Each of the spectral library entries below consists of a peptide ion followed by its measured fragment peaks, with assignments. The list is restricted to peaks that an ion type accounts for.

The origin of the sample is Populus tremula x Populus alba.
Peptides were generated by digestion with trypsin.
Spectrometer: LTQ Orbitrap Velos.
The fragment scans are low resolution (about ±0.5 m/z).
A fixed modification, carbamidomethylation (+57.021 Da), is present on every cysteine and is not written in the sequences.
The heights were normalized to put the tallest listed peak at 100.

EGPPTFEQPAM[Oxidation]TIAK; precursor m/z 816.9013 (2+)
266.13, 2 <b3-18> / 331.32, 1 <y3> / 432.36, 6 <y4> / 433.50, 2 <y4 13C> / 464.28, 11 <b5-18> / 465.23, 5 <b5-18 13C> / 611.45, 4 <b6-18> / 650.62, 3 <y6>
724.12, 100 <y13^2+> / 740.36, 8 <b7-18> / 747.46, 57 <y7> / 748.42, 19 <y7 13C> / 758.25, 10 <b7> / 858.53, 12 <y8-17 or a8> / 868.51, 9 <b8-18> / 875.55, 19 <y8>
876.58, 8 <y8 13C> / 886.54, 12 <b8> / 887.49, 4 <b8 13C> / 1004.65, 25 <y9> / 1005.63, 13 <y9 13C> / 1036.59, 4 <b10-18> / 1037.72, 2 <b10-18 13C> / 1133.67, 3 <y10-18>
1151.70, 22 <y10> / 1152.65, 14 <y10 13C> / 1349.80, 3 <y12> / 1415.76, 5 <b13> / 1416.74, 2 <b13 13C>
Confidence: 0.99

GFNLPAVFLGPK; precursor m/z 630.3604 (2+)
284.10, 4 <y3-17> / 319.14, 12 <b3> / 404.17, 10 <a4> / 415.27, 5 <b4-17> / 432.30, 26 <b4> / 600.25, 8 <b6> / 660.44, 3 <y6> / 699.36, 7 <b7>
731.59, 3 <y7> / 828.53, 100 <y8> / 829.52, 48 <y8 13C> / 846.48, 3 <b8> / 959.46, 3 <b9> / 1055.72, 4 <y10>
Confidence: 0.99

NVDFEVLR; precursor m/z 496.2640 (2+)
186.03, 25 <a2> / 214.01, 24 <b2> / 288.17, 4 <y2> / 329.12, 5 <b3> / 387.33, 3 <y3> / 439.40, 3 <y7^2+> / 476.23, 3 <b4> / 487.44, 16 <precursor-18^2+>
516.34, 6 <y4> / 517.32, 3 <y4 13C> / 663.38, 14 <y5> / 664.38, 3 <y5 13C> / 704.36, 2 <b6> / 760.50, 2 <y6-18> / 778.44, 100 <y6> / 779.40, 39 <y6 13C>
817.39, 2 <b7>
Confidence: 0.99

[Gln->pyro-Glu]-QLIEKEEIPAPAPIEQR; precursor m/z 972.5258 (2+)
303.24, 12 <y2> / 432.37, 8 <y3> / 467.32, 6 <b4> / 611.33, 32 <y11^2+> / 642.47, 51 <y5> / 643.52, 13 <y5 13C> / 706.36, 14 <b6-18> / 724.50, 37 <b6>
725.43, 22 <b6 13C> / 739.59, 9 <y13^2+> / 810.47, 100 <y7> / 811.46, 26 <y7 13C> / 853.56, 36 <b7> / 881.62, 24 <y8> / 882.45, 15 <y8 13C> / 938.62, 29 <a8>
978.60, 31 <y9> / 1091.85, 55 <y10> / 1092.71, 19 <y10 13C> / 1134.79, 30 <b10> / 1135.81, 16 <b10 13C> / 1220.89, 22 <y11> / 1221.89, 10 <y11 13C> / 1302.88, 25 <b12>
1303.87, 21 <b12 13C> / 1349.84, 35 <y12> / 1350.80, 24 <y12 13C> / 1477.94, 4 <y13> / 1642.13, 30 <b15> / 1770.14, 5 <b16>
Confidence: 0.99

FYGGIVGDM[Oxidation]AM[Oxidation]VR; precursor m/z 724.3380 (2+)
283.03, 9 <a2> / 311.09, 4 <b2> / 425.13, 6 <b4> / 492.29, 6 <y4> / 510.25, 17 <a5> / 538.28, 22 <b5> / 569.51, 10 <y11^2+> / 609.34, 17 <a6>
754.30, 11 <y6> / 755.35, 4 <y6 13C> / 809.49, 3 <b8> / 811.34, 100 <y7> / 812.31, 27 <y7 13C> / 910.44, 83 <y8> / 911.52, 32 <y8 13C> / 1023.56, 5 <y9>
1024.61, 3 <y9 13C> / 1027.46, 2 <b10> / 1080.60, 5 <y10> / 1081.69, 1 <y10 13C> / 1137.58, 14 <y11> / 1174.59, 5 <b11> / 1175.48, 2 <b11 13C> / 1273.67, 4 <b12>
1274.71, 3 <b12 13C>
Confidence: 0.99

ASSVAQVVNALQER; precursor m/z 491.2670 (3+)
228.17, 6 <b3-18> / 304.21, 12 <y2> / 365.80, 27 <y6^2+> / 432.33, 90 <y3> / 464.55, 100 <b10^2+> / 544.36, 24 <b6> / 545.37, 42 <y4> / 546.34, 15 <y4 13C>
564.45, 27 <y10^2+> / 614.15, 20 <y11^2+> / 616.47, 13 <y5> / 643.38, 20 <b7> / 657.71, 24 <y12^2+> / 730.49, 56 <y6> / 731.52, 12 <y6 13C> / 742.52, 7 <b8>
829.55, 5 <y7> / 856.50, 5 <b9> / 927.59, 10 <b10>
Confidence: 0.99